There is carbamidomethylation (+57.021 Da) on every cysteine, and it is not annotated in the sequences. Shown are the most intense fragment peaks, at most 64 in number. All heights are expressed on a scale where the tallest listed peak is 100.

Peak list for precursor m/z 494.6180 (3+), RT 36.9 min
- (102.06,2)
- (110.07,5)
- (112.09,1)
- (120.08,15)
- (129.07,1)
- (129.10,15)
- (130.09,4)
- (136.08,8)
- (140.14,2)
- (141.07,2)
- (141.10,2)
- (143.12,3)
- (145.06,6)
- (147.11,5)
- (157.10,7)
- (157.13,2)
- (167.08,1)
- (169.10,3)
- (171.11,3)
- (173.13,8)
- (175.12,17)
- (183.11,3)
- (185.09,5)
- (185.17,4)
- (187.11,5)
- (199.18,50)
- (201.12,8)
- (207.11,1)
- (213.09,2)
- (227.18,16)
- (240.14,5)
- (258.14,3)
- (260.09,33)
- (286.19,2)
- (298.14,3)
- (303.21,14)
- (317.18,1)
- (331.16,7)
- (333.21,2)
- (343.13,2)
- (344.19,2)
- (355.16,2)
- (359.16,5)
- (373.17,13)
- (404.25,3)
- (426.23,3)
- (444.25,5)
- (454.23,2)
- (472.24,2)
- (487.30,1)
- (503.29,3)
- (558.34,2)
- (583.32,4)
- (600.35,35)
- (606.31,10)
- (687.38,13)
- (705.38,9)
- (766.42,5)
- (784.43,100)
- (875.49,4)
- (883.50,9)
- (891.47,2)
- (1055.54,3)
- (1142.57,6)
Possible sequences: {"IILSGDVPSPAEKR": 0.99}
Precursor error: +4.9 ppm
Share of listed intensity explained: 75%
Backbone bonds with an ion: 10 of 13
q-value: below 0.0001
Protein match: Oligopeptide/dipeptide ABC transporter, ATP-binding protein domain (HMPREF9195_01270, A0AA87NUN2)
Protein positions: 285-298
Order taken from the database: G5-D6, A11-E12
Peak assignments: 102.06 [imm E] | 112.09 [imm R-NH3] | 141.10 [int. PA-CO] | 145.06 [int. SG] | 157.10 [int. PS-CO] | 167.08 [int. PS-H2O] | 169.10 [int. PA] | 173.13 [int. LS-CO] | 175.12 [y1] | 183.11 [int. LS-H2O] | 185.09 [int. PS] | 199.18 [a2] | 201.12 [int. LS] | 227.18 [b2] | 240.14 [int. EK-H2O] | 258.14 [int. EK] | 260.09 [int. SGD] | 286.19 [y2-NH3] | 298.14 [int. PAE] | 303.21 [y2] | 344.19 [y6²⁺] | 359.16 [int. SGDV] | 373.17 [int. LSGD] | 426.23 [int. PAEK] | 503.29 [y4] | 583.32 [y5-NH3] | 600.35 [y5] | 687.38 [y6] | 766.42 [y7-H2O] | 784.43 [y7] | 883.50 [y8] | 1055.54 [y10] | 1142.57 [y11]
Likely also present: LGLVSDASVK (2+), giving 147.11 [y1] | 171.11 [b2] | 333.21 [y3] | 404.25 [y4] | 606.31 [y6] | 705.38 [y7] | 875.49 [y9]

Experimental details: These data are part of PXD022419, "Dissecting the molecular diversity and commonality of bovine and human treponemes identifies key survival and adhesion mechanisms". Recorded for this sample: material: cell pellet. Enzymatic digestion was performed using trypsin. Run on Q Exactive.